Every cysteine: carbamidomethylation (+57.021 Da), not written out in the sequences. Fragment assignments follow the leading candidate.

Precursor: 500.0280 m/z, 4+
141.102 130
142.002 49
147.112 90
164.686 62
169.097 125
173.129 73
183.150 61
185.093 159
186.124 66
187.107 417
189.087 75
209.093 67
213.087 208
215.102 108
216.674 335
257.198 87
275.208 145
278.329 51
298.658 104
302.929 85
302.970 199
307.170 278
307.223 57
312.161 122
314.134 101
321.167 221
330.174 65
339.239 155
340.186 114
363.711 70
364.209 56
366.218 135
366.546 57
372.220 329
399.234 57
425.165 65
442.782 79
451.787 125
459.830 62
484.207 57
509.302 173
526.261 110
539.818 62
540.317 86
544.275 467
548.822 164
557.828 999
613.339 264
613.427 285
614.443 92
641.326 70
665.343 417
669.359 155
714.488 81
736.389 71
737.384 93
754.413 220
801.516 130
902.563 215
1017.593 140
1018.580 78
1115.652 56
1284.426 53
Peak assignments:
147.112 → y1
185.093 → SP internal
187.107 → a2
189.087 → TS internal
213.087 → PD internal
215.102 → b2
257.198 → y2-H2O
275.208 → y2
307.223 → y5 2+
312.161 → b6-H2O 2+
314.134 → PDT internal
321.167 → b6 2+
330.174 → KNS internal
339.239 → PLK internal
340.186 → PLE internal
372.220 → y10 3+
442.782 → y8-H2O 2+
451.787 → y8 2+
509.302 → y9 2+
526.261 → b5-H2O
544.275 → b5
548.822 → y10-H2O 2+
557.828 → y10 2+
613.339 → y11-H2O 2+
641.326 → b6
714.488 → y6
736.389 → b7-H2O
737.384 → b7-NH3
754.413 → b7
801.516 → y7
902.563 → y8
1017.593 → y9
Sequences that fit:
- DVKNSPLEPDTSTPLKKK (prob. 0.99)
Formula: C87H149N23O30 | Monoisotopic mass: 1996.0841 Da | Precursor mass error: -0.6 ppm | Backbone bonds with an ion: 12 of 17 | Protein match: Histone acetyltransferase KAT6A (KAT6A, Q92794) | Precursor neutral mass: 1996.083 Da

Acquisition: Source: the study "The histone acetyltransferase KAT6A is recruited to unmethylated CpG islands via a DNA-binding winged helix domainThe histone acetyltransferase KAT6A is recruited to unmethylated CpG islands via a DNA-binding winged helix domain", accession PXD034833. Sample source (organism): Homo sapiens. The sample: strain: HEK293; material: cells; extract: FLAG immunoprecipitation. The peptides result from digestion with trypsin. Acquisition details: instrument Q Exactive HF, fragmentation HCD.